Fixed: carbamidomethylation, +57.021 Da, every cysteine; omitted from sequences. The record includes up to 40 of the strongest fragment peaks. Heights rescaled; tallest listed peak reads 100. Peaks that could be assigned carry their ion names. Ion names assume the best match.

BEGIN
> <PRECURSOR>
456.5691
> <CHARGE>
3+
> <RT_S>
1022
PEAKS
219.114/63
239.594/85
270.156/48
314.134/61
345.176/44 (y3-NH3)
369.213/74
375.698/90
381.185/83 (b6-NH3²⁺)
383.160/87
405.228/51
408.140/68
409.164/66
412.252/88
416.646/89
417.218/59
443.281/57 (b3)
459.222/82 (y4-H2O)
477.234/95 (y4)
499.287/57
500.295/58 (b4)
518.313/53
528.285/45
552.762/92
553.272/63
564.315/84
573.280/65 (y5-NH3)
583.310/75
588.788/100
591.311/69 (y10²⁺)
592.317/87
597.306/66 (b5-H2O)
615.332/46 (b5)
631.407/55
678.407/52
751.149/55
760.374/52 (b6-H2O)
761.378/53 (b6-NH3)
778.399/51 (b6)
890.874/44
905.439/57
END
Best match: WKKGDYLDTNK [0.98]
Mods: none
Share of listed intensity explained: 31%
Precursor neutral mass: 1366.685 Da
Order taken from the database: D8-K11

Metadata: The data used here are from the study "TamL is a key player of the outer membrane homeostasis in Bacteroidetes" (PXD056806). Sample species: Flavobacterium johnsoniae. The sample: medium: CYE medium. The proteins underwent trypsin digestion. Acquired on timsTOF Pro.